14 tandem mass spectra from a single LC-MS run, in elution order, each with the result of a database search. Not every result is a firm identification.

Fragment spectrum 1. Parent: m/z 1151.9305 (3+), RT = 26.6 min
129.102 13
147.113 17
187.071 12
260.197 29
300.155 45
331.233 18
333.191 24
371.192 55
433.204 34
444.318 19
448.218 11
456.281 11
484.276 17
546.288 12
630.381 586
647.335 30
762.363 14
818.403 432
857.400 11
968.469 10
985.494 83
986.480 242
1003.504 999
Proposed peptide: [Acetyl]-TTTSSKNLEPLFETYLSVLRKQLDTLGNDK
P(correct): 60%
Other candidates: something unlisted - 40%
Measured neutral mass: 3452.770 Da
Peak labels:
| m/z | ion |
|---|---|
| 1003.504 | y9 |
| 986.480 | b9-H2O |
| 985.494 | y9-H2O |
| 433.204 | y4 |
| 647.335 | y6 |
| 147.113 | y1 |
| 762.363 | b7 |
| 129.102 | y1-H2O |
| 546.288 | y5 |

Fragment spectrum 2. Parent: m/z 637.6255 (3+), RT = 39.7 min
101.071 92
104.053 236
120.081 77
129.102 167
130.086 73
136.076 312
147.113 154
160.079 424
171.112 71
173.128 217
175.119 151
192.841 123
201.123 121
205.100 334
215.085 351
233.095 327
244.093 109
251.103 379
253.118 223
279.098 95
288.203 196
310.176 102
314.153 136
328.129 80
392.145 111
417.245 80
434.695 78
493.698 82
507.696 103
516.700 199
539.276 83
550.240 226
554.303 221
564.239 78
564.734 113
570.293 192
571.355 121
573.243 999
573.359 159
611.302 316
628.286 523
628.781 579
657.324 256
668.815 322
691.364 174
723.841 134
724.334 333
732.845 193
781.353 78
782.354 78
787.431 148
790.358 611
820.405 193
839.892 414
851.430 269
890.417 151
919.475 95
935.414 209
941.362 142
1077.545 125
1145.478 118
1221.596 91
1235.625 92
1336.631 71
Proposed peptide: MTVDQDGSGTVEHHELR
P(correct): 99%
Other candidates: none
From protein: Grancalcin (GCA, P28676)
Measured neutral mass: 1909.855 Da
Peak labels:
| m/z | ion |
|---|---|
| 790.358 | y14(2+) |
| 839.892 | y15(2+) |
| 215.085 | b2-H2O |
| 205.100 | a2 |
| 724.334 | y13-NH3(2+) |
| 233.095 | b2 |
| 668.815 | y12(2+) |
| 611.302 | y11(2+) |
| 104.053 | M immonium |
| 554.303 | y4 |
| 173.128 | TV-CO internal |
| 288.203 | y2 |
| 732.845 | y13(2+) |
| 820.405 | y6 |
| 691.364 | y5 |
| 175.119 | y1 |
| 890.417 | y16(2+) |
| 314.153 | b3-H2O |
| 723.841 | y13-H2O(2+) |
| 1077.545 | y9 |
| 201.123 | TV internal |
| 244.093 | DQ internal |
| 919.475 | y7 |
| 101.071 | Q immonium |
| 1221.596 | y11 |
| 539.276 | y9(2+) |
| 417.245 | y3 |
| 781.353 | y14-H2O(2+) |
| 1336.631 | y12 |

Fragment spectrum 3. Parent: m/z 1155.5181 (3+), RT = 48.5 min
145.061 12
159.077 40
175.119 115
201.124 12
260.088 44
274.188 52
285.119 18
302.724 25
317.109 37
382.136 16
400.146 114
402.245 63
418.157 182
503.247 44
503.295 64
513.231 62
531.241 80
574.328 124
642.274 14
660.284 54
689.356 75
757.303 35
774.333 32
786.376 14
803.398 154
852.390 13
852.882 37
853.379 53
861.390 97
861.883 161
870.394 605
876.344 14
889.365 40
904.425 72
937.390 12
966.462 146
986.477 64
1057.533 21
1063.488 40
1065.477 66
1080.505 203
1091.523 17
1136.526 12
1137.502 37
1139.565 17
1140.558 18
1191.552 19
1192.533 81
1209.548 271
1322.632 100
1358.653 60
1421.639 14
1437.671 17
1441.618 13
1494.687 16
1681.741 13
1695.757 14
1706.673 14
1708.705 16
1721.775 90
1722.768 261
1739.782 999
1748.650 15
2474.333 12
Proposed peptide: AVPYSGWDFNDGKC[Carbamidomethyl]KTGSGDIENYNDATQVR
P(correct): 99%
Other candidates: none
Measured neutral mass: 3463.532 Da
Peak labels:
| m/z | ion |
|---|---|
| 1739.782 | y16 |
| 870.394 | y16(2+) |
| 1209.548 | y10 |
| 1722.768 | y16-NH3 |
| 1080.505 | y9 |
| 861.883 | y16-NH3(2+) |
| 803.398 | y7 |
| 966.462 | y8 |
| 574.328 | y5 |
| 175.119 | y1 |
| 1322.632 | y11 |
| 861.390 | y16-H2O(2+) |
| 1721.775 | y16-H2O |
| 1192.533 | y10-NH3 |
| 689.356 | y6 |
| 503.295 | y4 |
| 402.245 | y3 |
| 274.188 | y2 |
| 260.088 | SGD internal |
| 159.077 | TG internal |
| 1063.488 | y9-NH3 |
| 1137.502 | b10 |
| 317.109 | GSGD internal |
| 1494.687 | y13 |
| 786.376 | y7-NH3 |
| 145.061 | SG internal |

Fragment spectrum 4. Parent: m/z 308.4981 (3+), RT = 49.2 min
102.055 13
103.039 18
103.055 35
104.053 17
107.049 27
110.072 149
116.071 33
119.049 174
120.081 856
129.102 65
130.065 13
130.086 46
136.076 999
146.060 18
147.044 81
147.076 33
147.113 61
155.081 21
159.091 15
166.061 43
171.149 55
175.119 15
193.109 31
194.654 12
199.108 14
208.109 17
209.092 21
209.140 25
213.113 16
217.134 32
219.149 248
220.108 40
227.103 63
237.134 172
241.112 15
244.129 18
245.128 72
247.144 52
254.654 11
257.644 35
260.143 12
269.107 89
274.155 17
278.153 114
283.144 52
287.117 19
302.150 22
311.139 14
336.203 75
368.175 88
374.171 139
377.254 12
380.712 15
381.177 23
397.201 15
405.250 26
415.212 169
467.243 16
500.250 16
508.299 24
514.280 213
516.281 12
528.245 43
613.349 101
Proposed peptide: YFVVHMK
P(correct): 99%
Other candidates: none
From protein: Protein S100-A10 (S100A10, P60903)
Measured neutral mass: 922.472 Da
Peak labels:
| m/z | ion |
|---|---|
| 136.076 | Y immonium |
| 120.081 | F immonium |
| 219.149 | FV-CO internal |
| 514.280 | y4 |
| 237.134 | VH internal |
| 415.212 | y3 |
| 110.072 | H immonium |
| 278.153 | y2 |
| 613.349 | y5 |
| 269.107 | HM internal |
| 368.175 | VHM internal |
| 336.203 | VVH internal |
| 129.102 | y1-H2O |
| 147.113 | y1 |
| 247.144 | FV internal |
| 283.144 | a2 |
| 130.086 | y1-NH3 |
| 257.644 | y4(2+) |
| 209.140 | VH-CO internal |
| 104.053 | M immonium |
| 208.109 | y3(2+) |
| 467.243 | VVHM internal |
| 380.712 | y6(2+) |
| 241.112 | HM-CO internal |
| 397.201 | y3-H2O |
| 311.139 | b2 |
| 260.143 | y2-H2O |

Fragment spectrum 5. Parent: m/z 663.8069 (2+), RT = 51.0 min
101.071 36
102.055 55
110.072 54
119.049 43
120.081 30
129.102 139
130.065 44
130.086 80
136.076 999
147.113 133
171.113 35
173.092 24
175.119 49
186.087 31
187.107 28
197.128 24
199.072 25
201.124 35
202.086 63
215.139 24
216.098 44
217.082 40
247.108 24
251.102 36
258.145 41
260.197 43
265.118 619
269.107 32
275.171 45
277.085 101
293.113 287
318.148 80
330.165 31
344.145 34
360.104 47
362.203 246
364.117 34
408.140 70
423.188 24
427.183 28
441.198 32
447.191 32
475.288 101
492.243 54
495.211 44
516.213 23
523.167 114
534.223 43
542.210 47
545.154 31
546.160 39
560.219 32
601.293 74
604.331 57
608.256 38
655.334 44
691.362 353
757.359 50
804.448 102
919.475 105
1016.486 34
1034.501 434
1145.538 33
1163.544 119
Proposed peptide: YEDDISEISQK
P(correct): 99%
Other candidates: none
From protein: Sulfotransferase 2B1 (SULT2B1, O00204)
Measured neutral mass: 1325.599 Da
Peak labels:
| m/z | ion |
|---|---|
| 136.076 | Y immonium |
| 265.118 | a2 |
| 1034.501 | y9 |
| 691.362 | y6 |
| 293.113 | b2 |
| 362.203 | y3 |
| 129.102 | y1-H2O |
| 147.113 | y1 |
| 1163.544 | y10 |
| 523.167 | b4 |
| 919.475 | y8 |
| 804.448 | y7 |
| 475.288 | y4 |
| 130.086 | y1-NH3 |
| 408.140 | b3 |
| 604.331 | y5 |
| 102.055 | E immonium |
| 360.104 | EDD internal |
| 275.171 | y2 |
| 216.098 | SQ internal |
| 258.145 | y2-NH3 |
| 217.082 | SE internal |
| 101.071 | Q immonium |
| 201.124 | IS internal |
| 344.145 | DDI internal |
| 1016.486 | y9-H2O |
| 1145.538 | y10-H2O |
| 330.165 | ISE internal |
| 199.072 | SE-H2O internal |

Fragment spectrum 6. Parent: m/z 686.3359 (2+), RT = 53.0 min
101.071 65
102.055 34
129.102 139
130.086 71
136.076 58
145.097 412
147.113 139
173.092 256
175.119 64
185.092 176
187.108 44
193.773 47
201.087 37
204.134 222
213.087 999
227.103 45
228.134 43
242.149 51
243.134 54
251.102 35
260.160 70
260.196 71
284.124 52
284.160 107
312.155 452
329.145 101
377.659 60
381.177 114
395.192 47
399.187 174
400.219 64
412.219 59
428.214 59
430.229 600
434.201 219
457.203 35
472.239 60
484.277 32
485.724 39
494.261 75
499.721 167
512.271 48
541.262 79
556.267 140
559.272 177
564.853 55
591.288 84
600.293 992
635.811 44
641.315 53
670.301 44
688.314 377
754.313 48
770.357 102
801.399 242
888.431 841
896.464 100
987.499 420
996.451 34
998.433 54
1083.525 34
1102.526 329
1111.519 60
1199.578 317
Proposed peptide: TAPDVSIEEPEGK
P(correct): 99%
Other candidates: none
From protein: Neuroblast differentiation-associated protein AHNAK (AHNAK, Q09666)
Measured neutral mass: 1370.657 Da
Peak labels:
| m/z | ion |
|---|---|
| 213.087 | PD internal |
| 600.293 | y11(2+) |
| 888.431 | y8 |
| 430.229 | y4 |
| 312.155 | PDV internal |
| 987.499 | y9 |
| 145.097 | a2 |
| 688.314 | y6 |
| 1102.526 | y10 |
| 1199.578 | y11 |
| 173.092 | b2 |
| 801.399 | y7 |
| 204.134 | y2 |
| 559.272 | y5 |
| 185.092 | PD-CO internal |
| 399.187 | PDVS internal |
| 129.102 | y1-H2O |
| 147.113 | y1 |
| 591.288 | y11-H2O(2+) |
| 541.262 | y5-H2O |
| 130.086 | y1-NH3 |
| 412.219 | y4-H2O |
| 243.134 | IE internal |
| 641.315 | PDVSIE internal |
| 284.124 | APD internal |
| 242.149 | a3 |
| 512.271 | PDVSI internal |
| 227.103 | EP internal |
| 670.301 | y6-H2O |
| 635.811 | y12(2+) |
| 187.108 | y2-NH3 |
| 102.055 | E immonium |

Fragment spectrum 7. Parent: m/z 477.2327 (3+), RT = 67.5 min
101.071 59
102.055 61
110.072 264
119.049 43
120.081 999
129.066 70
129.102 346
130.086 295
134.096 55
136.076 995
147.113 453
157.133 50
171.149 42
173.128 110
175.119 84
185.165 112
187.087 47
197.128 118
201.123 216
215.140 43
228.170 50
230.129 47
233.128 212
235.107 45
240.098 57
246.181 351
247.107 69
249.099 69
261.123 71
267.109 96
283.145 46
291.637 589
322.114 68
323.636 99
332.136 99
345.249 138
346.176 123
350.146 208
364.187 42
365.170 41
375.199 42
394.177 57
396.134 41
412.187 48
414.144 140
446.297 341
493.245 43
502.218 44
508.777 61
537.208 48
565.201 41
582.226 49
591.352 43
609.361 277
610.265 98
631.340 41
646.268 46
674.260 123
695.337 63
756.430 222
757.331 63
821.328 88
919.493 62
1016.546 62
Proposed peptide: M[Oxidation]EHPYFYTVVK
P(correct): 99%
Other candidates: none
Measured neutral mass: 1428.676 Da
Peak labels:
| m/z | ion |
|---|---|
| 120.081 | F immonium |
| 136.076 | Y immonium |
| 147.113 | y1 |
| 246.181 | y2 |
| 129.102 | y1-H2O |
| 446.297 | y4 |
| 130.086 | y1-NH3 |
| 609.361 | y5 |
| 110.072 | H immonium |
| 756.430 | y6 |
| 201.123 | TV internal |
| 233.128 | PY-CO internal |
| 350.146 | b3-CH4SO |
| 414.144 | b3 |
| 345.249 | y3 |
| 674.260 | b5 |
| 346.176 | YTV-H2O internal |
| 173.128 | y3(2+) |
| 610.265 | b5-CH4SO |
| 267.109 | EH internal |
| 821.328 | b6 |
| 261.123 | PY internal |
| 249.099 | EH-H2O internal |
| 757.331 | b6-CH4SO |
| 1016.546 | y8 |
| 919.493 | y7 |
| 102.055 | E immonium |
| 508.777 | y8(2+) |
| 394.177 | FYT-H2O internal |
| 228.170 | y2-H2O |
| 412.187 | FYT internal |
| 646.268 | a5 |
| 215.140 | y4-NH3(2+) |
| 591.352 | y5-H2O |
| 364.187 | YTV internal |
| 396.134 | b3-H2O |

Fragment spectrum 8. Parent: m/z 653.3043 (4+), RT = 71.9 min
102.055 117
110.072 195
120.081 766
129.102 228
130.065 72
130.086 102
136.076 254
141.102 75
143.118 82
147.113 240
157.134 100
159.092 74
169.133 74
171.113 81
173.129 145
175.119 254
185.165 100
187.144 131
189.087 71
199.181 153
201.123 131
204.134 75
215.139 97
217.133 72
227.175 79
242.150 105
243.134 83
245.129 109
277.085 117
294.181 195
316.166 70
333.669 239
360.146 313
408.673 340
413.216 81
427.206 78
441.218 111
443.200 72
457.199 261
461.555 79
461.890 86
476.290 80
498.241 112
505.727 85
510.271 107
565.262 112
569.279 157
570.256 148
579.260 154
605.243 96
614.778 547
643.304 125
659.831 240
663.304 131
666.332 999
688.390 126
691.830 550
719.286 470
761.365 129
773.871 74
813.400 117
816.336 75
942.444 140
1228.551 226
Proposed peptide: SENHHNPPPFAPPVM[Oxidation]EFPAAHDR
P(correct): 99%
Other candidates: none
From protein: Bactericidal permeability-increasing protein (BPI, P17213)
Measured neutral mass: 2609.188 Da
Peak labels:
| m/z | ion |
|---|---|
| 666.332 | y6 |
| 120.081 | F immonium |
| 691.830 | y12(2+) |
| 614.778 | b11(2+) |
| 719.286 | b6 |
| 408.673 | b7(2+) |
| 360.146 | b6(2+) |
| 457.199 | b8(2+) |
| 175.119 | y1 |
| 659.831 | y12-CH4SO(2+) |
| 333.669 | y6(2+) |
| 1228.551 | b11 |
| 110.072 | H immonium |
| 294.181 | PPV internal |
| 569.279 | y5 |
| 579.260 | b10(2+) |
| 570.256 | b10-H2O(2+) |
| 942.444 | y8 |
| 663.304 | b12(2+) |
| 761.365 | b14(2+) |
| 643.304 | y11(2+) |
| 813.400 | y7 |
| 102.055 | E immonium |
| 277.085 | M[Oxidation]E internal |
| 498.241 | y4 |
| 441.218 | PPVM[Oxidation] internal |
| 245.129 | PF internal |
| 510.271 | PPPFA internal |
| 605.243 | b5 |
| 461.890 | y12(3+) iso1 |
| 505.727 | b9(2+) |
| 413.216 | PPFA internal |
| 461.555 | y12(3+) |
| 427.206 | y3 |
| 816.336 | b7 |
| 217.133 | PF-CO internal |
| 189.087 | a2 |
| 316.166 | PFA internal |

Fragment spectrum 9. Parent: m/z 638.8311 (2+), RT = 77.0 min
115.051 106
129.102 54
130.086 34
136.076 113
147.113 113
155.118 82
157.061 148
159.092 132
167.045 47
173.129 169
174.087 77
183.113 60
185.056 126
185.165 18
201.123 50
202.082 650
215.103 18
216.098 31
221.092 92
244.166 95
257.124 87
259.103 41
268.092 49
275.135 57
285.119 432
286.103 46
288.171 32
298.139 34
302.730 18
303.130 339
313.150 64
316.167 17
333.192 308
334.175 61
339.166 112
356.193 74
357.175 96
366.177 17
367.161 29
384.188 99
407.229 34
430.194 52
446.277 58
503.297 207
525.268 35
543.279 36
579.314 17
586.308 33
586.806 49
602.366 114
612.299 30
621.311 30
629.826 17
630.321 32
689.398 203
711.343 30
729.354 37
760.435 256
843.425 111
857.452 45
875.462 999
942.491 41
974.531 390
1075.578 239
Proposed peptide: SNTVDASVGLWK
P(correct): 99%
Other candidates: none
From protein: Epithelial membrane protein 1 (EMP1, P54849)
Measured neutral mass: 1275.648 Da
Peak labels:
| m/z | ion |
|---|---|
| 875.462 | y8 |
| 202.082 | b2 |
| 285.119 | b3-H2O |
| 974.531 | y9 |
| 303.130 | b3 |
| 333.192 | y2 |
| 760.435 | y7 |
| 1075.578 | y10 |
| 503.297 | y4 |
| 689.398 | y6 |
| 173.129 | TV-CO internal |
| 159.092 | W immonium |
| 185.056 | b2-NH3 |
| 602.366 | y5 |
| 147.113 | y1 |
| 384.188 | b4-H2O |
| 174.087 | a2 |
| 183.113 | TV-H2O internal |
| 446.277 | y3 |
| 275.135 | a3 |
| 129.102 | y1-H2O |
| 430.194 | NTVD internal |
| 201.123 | TV internal |
| 586.806 | y11-NH3(2+) |
| 286.103 | b3-NH3 |
| 857.452 | y8-H2O |
| 130.086 | y1-NH3 |
| 586.308 | y11-H2O(2+) |
| 630.321 | p-NH3(2+) |
| 216.098 | NT internal |
| 215.103 | VD internal |
| 629.826 | p-H2O(2+) |
| 316.167 | y2-NH3 |

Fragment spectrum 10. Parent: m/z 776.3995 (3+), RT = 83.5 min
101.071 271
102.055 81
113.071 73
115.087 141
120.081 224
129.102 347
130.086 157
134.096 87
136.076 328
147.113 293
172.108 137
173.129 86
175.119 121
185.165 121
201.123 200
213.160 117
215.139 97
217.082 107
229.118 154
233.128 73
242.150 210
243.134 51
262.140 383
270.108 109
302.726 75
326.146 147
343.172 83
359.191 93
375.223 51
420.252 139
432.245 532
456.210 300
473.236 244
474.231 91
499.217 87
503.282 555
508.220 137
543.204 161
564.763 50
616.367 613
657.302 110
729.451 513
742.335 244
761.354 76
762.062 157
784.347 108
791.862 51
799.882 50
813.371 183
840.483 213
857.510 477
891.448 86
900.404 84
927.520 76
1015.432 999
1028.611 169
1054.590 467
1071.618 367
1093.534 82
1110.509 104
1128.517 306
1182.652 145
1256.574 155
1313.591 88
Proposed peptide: KTENPGDASDLQGR[Deamidated]QLLAGLDK
P(correct): 99%
Other candidates: none
From protein: Periplakin (PPL, O60437)
Measured neutral mass: 2326.177 Da
Peak labels:
| m/z | ion |
|---|---|
| 1015.432 | b10 |
| 616.367 | y6 |
| 503.282 | y5 |
| 432.245 | y4 |
| 729.451 | y7 |
| 857.510 | y8 |
| 1054.590 | y10-NH3 |
| 262.140 | y2 |
| 1071.618 | y10 |
| 129.102 | y1-H2O |
| 1128.517 | b11 |
| 456.210 | b4-NH3 |
| 147.113 | y1 |
| 101.071 | Q immonium |
| 473.236 | b4 |
| 742.335 | b7 |
| 840.483 | y8-NH3 |
| 242.150 | LQ internal |
| 201.123 | DL-CO internal |
| 813.371 | b8 |
| 543.204 | PGDASD internal |
| 130.086 | y1-NH3 |
| 1256.574 | b12 |
| 229.118 | DL internal |
| 1182.652 | y11-NH3 |
| 420.252 | y8-H2O(2+) |
| 508.220 | b10(2+) |
| 657.302 | b13(2+) |
| 270.108 | PGD internal |
| 1110.509 | b11-H2O |
| 359.191 | b3 |
| 1313.591 | b13 |
| 499.217 | b10-H2O(2+) |
| 900.404 | b9 |
| 343.172 | QGR[Deamidated] internal |
| 102.055 | E immonium |
| 375.223 | y3 |
| 564.763 | b11(2+) |

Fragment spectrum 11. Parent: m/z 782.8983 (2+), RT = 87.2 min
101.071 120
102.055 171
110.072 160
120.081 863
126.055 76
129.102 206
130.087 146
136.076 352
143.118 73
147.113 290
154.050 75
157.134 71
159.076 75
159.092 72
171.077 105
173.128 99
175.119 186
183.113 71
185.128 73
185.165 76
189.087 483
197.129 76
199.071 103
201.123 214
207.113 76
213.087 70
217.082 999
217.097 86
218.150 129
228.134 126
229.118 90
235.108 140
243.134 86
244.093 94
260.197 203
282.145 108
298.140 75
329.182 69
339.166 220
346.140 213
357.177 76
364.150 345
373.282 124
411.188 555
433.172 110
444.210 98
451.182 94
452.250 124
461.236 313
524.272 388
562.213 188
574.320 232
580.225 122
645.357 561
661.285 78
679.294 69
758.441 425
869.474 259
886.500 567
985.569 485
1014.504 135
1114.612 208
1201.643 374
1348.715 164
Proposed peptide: SEFSEVQIALNEAK
P(correct): 99%
Other candidates: none
From protein: Transport and Golgi organization protein 1 homolog (MIA3, Q5JRA6)
Measured neutral mass: 1563.782 Da
Peak labels:
| m/z | ion |
|---|---|
| 217.082 | b2 |
| 120.081 | F immonium |
| 886.500 | y8 |
| 645.357 | y6 |
| 985.569 | y9 |
| 189.087 | a2 |
| 758.441 | y7 |
| 1201.643 | y11 |
| 364.150 | b3 |
| 461.236 | y4 |
| 147.113 | y1 |
| 869.474 | y8-NH3 |
| 574.320 | y5 |
| 339.166 | EVQ-H2O internal |
| 201.123 | y2-NH3 |
| 346.140 | b3-H2O |
| 1114.612 | y10 |
| 129.102 | y1-H2O |
| 562.213 | b5-H2O |
| 102.055 | E immonium |
| 1348.715 | y12 |
| 130.087 | y1-NH3 |
| 235.108 | FS internal |
| 218.150 | y2 |
| 228.134 | VQ internal |
| 580.225 | b5 |
| 101.071 | Q immonium |
| 433.172 | b4-H2O |
| 199.071 | b2-H2O |
| 444.210 | y4-NH3 |
| 244.093 | NE internal |
| 451.182 | b4 |
| 229.118 | EV internal |
| 217.097 | FS-H2O internal |
| 661.285 | b6-H2O |
| 207.113 | FS-CO internal |
| 357.177 | EVQ internal |
| 185.128 | IA internal |
| 157.134 | IA-CO internal |
| 679.294 | b6 |
| 329.182 | y3-H2O |

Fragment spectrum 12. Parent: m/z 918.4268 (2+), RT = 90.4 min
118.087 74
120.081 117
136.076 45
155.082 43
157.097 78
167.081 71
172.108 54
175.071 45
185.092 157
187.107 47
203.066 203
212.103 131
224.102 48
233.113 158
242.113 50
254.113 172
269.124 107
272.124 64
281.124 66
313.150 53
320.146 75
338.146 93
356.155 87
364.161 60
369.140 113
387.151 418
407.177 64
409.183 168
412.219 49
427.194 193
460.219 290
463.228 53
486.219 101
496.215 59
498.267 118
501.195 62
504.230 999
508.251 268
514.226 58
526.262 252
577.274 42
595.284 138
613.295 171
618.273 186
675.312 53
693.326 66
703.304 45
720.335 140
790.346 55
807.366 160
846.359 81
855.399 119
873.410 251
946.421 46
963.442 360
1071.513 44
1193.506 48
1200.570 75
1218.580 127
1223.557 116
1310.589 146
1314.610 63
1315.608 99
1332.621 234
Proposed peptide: GGPGSAVSPYPTFNPSSDV
P(correct): 99%
Other candidates: none
From protein: Annexin A1 (ANXA1, P04083)
Measured neutral mass: 1834.839 Da
Peak labels:
| m/z | ion |
|---|---|
| 504.230 | y5 |
| 387.151 | PSSD internal |
| 963.442 | y9 |
| 460.219 | PTFN internal |
| 508.251 | b7-H2O |
| 526.262 | b7 |
| 873.410 | b10 |
| 1332.621 | b14 |
| 203.066 | SD internal |
| 427.194 | b6 |
| 618.273 | y6 |
| 254.113 | PSS-H2O internal |
| 613.295 | b8 |
| 409.183 | b6-H2O |
| 233.113 | y2 |
| 185.092 | SP internal |
| 1310.589 | y12 |
| 720.335 | PYPTFN internal |
| 595.284 | b8-H2O |
| 212.103 | b3 |
| 1218.580 | b13 |
| 855.399 | b10-H2O |
| 498.267 | a7 |
| 120.081 | F immonium |
| 1223.557 | y11 |
| 269.124 | b4 |
| 486.219 | y5-H2O |
| 1315.608 | b14-NH3 |
| 338.146 | b5-H2O |
| 356.155 | b5 |
| 157.097 | SP-CO internal |
| 320.146 | y3 |
| 1200.570 | b13-H2O |
| 118.087 | y1 |
| 167.081 | SP-H2O internal |
| 272.124 | PSS internal |
| 407.177 | y4 |
| 1314.610 | b14-H2O |
| 313.150 | PGSA internal |
| 242.113 | PGS internal |
| 412.219 | PGSAV internal |
| 224.102 | PGS-H2O internal |
| 187.107 | VS internal |
| 946.421 | y9-NH3 |
| 175.071 | SS internal |
| 136.076 | Y immonium |
| 1071.513 | b12 |
| 155.082 | GP internal |

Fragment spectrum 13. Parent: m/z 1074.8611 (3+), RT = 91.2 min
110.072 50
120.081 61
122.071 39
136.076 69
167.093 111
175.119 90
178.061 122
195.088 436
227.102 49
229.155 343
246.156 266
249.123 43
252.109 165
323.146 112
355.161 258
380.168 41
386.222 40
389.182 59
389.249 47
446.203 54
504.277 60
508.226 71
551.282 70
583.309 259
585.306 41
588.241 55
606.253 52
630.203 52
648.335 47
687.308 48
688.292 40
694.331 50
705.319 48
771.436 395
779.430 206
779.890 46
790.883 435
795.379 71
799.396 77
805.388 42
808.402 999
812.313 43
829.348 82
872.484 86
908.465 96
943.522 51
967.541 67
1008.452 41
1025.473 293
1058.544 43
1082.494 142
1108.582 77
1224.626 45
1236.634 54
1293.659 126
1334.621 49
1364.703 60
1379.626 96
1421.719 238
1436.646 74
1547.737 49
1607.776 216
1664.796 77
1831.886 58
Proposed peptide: [Acetyl]-RALVFVDNHDNQRGHGAGGASILTFWDAR
P(correct): 90%
Other candidates: none
Measured neutral mass: 3221.561 Da
Peak labels:
| m/z | ion |
|---|---|
| 808.402 | y16(2+) |
| 246.156 | y2 |
| 1421.719 | y14 |
| 252.109 | GHG internal |
| 1293.659 | y12 |
| 323.146 | GHGA internal |
| 908.465 | y7 |
| 175.119 | y1 |
| 799.396 | y16-H2O(2+) |
| 1108.582 | y9 |
| 795.379 | y6 |
| 120.081 | F immonium |
| 1364.703 | y13 |
| 1236.634 | y11 |
| 110.072 | H immonium |
| 694.331 | y5 |
| 779.890 | y15(2+) |

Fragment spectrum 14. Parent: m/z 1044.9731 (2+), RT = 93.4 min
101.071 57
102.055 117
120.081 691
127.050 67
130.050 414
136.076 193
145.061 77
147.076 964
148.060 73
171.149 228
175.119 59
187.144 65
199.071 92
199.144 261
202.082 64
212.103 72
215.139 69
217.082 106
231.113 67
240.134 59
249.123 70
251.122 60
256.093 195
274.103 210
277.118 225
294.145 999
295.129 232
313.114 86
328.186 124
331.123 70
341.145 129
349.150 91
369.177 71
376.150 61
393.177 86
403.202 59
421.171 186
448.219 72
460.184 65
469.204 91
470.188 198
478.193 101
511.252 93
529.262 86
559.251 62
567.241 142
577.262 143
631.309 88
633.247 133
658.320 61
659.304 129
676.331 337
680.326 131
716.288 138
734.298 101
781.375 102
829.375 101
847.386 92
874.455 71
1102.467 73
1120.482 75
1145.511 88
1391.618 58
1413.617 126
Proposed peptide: VVESNFPN[Deamidated]QEYTLGSEFQ
P(correct): 65%
Other candidates: VVESNFPNQ[Deamidated]EYTLGSEFQ - 35%
Too few site-determining ions to place the modification firmly.
From protein: Carbonic anhydrase 6 (CA6, P23280)
Measured neutral mass: 2087.932 Da
Peak labels for the first candidate:
| m/z | ion |
|---|---|
| 294.145 | y2 |
| 147.076 | y1 |
| 120.081 | F immonium |
| 130.050 | y1-NH3 |
| 676.331 | b6 |
| 199.144 | b2 |
| 171.149 | a2 |
| 277.118 | y2-NH3 |
| 274.103 | GSE internal |
| 470.188 | PN[Deamidated]QE internal |
| 256.093 | GSE-H2O internal |
| 136.076 | Y immonium |
| 421.171 | QEY internal |
| 567.241 | y5 |
| 680.326 | y6 |
| 659.304 | b6-NH3 |
| 341.145 | PN[Deamidated]Q internal |
| 1413.617 | y12 |
| 328.186 | b3 |
| 102.055 | E immonium |
| 217.082 | ES internal |
| 781.375 | y7 |
| 734.298 | PN[Deamidated]QEYT internal |
| 478.193 | ESNF internal |
| 511.252 | b5-H2O |
| 199.071 | ES-H2O internal |
| 349.150 | SNF internal |
| 1145.511 | b10 |
| 313.114 | ESN-H2O internal |
| 529.262 | b5 |
| 145.061 | GS internal |
| 331.123 | ESN internal |
| 215.139 | TL internal |
| 127.050 | GS-H2O internal |
| 187.144 | TL-CO internal |
| 202.082 | SN internal |
| 658.320 | b6-H2O |
| 1391.618 | b12-H2O |
| 101.071 | Q immonium |

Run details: The sample analysed here came from Homo sapiens. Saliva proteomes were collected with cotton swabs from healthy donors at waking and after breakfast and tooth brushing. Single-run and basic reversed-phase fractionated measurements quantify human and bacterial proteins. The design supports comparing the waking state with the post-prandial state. The sample: material: saliva; clinical group: healthy; fraction: 5. The experiment used HCD for fragmentation.